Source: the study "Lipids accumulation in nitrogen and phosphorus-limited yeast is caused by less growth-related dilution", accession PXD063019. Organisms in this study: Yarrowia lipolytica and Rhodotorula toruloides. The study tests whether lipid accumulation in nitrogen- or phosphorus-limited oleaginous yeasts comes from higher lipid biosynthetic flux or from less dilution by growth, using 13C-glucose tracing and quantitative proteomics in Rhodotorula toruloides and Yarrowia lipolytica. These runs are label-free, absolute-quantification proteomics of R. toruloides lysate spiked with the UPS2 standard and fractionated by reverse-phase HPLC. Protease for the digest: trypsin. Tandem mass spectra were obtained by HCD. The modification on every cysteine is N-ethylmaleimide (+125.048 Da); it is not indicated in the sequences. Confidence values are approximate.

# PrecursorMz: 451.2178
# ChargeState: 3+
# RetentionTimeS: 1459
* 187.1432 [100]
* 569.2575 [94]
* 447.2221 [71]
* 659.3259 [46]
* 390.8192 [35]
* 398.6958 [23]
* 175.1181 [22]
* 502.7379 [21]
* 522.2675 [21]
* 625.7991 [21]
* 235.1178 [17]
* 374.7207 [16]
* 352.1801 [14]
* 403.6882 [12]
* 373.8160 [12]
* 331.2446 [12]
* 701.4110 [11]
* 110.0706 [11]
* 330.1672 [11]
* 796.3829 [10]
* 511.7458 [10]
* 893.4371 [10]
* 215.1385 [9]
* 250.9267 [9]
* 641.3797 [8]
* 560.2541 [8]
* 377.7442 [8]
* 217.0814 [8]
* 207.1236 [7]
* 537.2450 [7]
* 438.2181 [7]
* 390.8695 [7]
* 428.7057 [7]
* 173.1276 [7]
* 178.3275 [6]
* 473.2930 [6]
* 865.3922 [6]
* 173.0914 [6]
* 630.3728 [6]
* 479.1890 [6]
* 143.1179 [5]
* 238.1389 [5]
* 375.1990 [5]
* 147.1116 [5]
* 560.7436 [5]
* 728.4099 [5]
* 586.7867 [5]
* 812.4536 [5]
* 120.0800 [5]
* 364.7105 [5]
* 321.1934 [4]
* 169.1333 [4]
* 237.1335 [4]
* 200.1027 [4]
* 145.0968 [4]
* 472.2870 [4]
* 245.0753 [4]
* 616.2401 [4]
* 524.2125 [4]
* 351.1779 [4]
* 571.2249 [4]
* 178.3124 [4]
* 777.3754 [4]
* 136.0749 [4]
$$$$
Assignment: TLDEPHHFAER
Match probability: 99%
Chemical formula: C59H86N18O19
Theoretical neutral mass: 1350.6317 Da
Precursor error: -0.1 ppm
Explained intensity: 66%
Backbone bonds with an ion: 9 of 10
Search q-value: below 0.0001
Neutral mass: 1350.632 Da
Specificity: one end was not made by the enzyme
Residues whose order the peaks leave open: A9-E10
Fragment assignments: 110.07 -> immonium H; 120.08 -> immonium F; 175.12 -> y1; 187.14 -> a2; 207.12 -> internal PH-CO; 215.14 -> b2; 217.08 -> internal DE-CO; 235.12 -> internal PH; 245.08 -> internal DE; 330.17 -> b3; 375.20 -> y3; 398.70 -> y6++; 438.22 -> y7-H2O++; 447.22 -> y7++; 479.19 -> internal DEPH; 502.74 -> y8-H2O++; 511.75 -> y8++; 522.27 -> y4; 560.25 -> y9-H2O++; 560.74 -> y9-NH3++; 569.26 -> y9++; 625.80 -> y10++; 659.33 -> y5; 796.38 -> y6; 893.44 -> y7